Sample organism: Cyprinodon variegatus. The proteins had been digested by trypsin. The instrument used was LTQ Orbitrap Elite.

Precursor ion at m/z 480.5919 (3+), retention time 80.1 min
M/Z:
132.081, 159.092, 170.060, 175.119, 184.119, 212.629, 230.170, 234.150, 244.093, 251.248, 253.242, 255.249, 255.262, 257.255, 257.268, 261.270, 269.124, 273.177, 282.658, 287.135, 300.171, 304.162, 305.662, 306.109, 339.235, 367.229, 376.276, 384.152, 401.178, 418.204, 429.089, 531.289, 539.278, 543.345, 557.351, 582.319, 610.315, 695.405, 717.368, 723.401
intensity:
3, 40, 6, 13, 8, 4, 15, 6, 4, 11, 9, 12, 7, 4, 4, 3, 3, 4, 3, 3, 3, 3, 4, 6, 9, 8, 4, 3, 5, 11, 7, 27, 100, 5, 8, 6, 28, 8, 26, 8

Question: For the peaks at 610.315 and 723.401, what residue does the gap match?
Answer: gap=113.086; residue=leucine or isoleucine (L/I); residue mass=113.084

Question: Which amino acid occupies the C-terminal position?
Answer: Arginine (R).

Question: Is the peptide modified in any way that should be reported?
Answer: Yes - a TMT 6/10/11-plex tag on the N-terminus.

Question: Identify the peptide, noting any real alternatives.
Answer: [TMT6plex]-HGDALWLNER (confidence 99%)

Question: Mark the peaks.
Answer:
175.119: y1
304.162: y2
418.204: y3
531.289: y4
717.368: y5
367.229: b1
184.119: b1++
212.629: b2++
539.278: b3
610.315: b4
305.662: b4++
723.401: b5
287.135: y2-NH3
401.178: y3-NH3
339.235: a1
582.319: a4
695.405: a5
244.093: internal NE
300.171: internal LW
159.092: immonium W
230.170: whole tag